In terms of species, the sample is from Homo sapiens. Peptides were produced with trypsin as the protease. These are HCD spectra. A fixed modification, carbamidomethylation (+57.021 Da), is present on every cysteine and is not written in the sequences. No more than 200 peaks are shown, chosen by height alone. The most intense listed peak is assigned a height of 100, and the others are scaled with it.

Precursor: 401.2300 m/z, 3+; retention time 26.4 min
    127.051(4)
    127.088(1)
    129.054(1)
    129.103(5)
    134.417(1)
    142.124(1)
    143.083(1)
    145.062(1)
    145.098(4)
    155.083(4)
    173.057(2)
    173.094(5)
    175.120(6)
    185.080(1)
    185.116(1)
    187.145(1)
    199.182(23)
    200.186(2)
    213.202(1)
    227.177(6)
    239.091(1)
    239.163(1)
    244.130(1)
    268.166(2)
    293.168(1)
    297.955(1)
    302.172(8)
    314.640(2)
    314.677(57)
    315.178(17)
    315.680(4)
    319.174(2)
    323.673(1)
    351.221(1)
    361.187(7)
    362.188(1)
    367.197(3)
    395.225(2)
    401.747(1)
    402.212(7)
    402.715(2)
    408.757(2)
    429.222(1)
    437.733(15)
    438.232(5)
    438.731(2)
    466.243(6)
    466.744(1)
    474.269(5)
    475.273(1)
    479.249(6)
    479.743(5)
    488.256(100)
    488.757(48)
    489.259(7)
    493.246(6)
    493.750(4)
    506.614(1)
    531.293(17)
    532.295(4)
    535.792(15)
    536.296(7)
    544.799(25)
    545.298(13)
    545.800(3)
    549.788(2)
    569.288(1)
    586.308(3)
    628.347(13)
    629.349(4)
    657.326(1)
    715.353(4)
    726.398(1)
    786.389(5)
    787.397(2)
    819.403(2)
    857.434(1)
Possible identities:
1) LLTAAEQRGSR (99%)
Chemical formula: C49H88N18O17 | Calculated mass: 1200.6575 Da | Mass error: +8.9 ppm | Share of listed intensity explained: 63% | Bond coverage: 6 of 10 | Source protein: CCR4-NOT transcription complex subunit 11 (CNOT11, Q9UKZ1) | Organism: Homo sapiens | Neutral mass: 1200.668 Da
Interpreted peaks:
* 127.051 = int(GS-H2O)
* 143.083 = int(AA)
* 145.062 = int(GS)
* 145.098 = int(TA-CO)
* 155.083 = int(TA-H2O)
* 173.094 = int(TA)
* 175.120 = y1
* 199.182 = a2
* 200.186 = a2 isotope
* 227.177 = b2
* 244.130 = int(TAA)
* 293.168 = y5-H2O++
* 302.172 = y5++
* 319.174 = y3
* 395.225 = precursor-H2O+++
* 429.222 = y8-NH3++
* 437.733 = y8++
* 438.232 = y8++ isotope
* 438.731 = y8++ 2nd isotope
* 479.249 = y9-H2O++
* 479.743 = y9-NH3++
* 488.256 = y9++
* 488.757 = y9++ isotope
* 489.259 = y9++ 2nd isotope
* 535.792 = y10-H2O++
* 536.296 = y10-H2O++ isotope
* 544.799 = y10++
* 545.298 = y10++ isotope
* 545.800 = y10++ 2nd isotope
* 586.308 = y5-NH3
* 715.353 = y6-NH3
* 786.389 = y7-NH3
* 787.397 = y7-NH3 isotope
* 857.434 = y8-NH3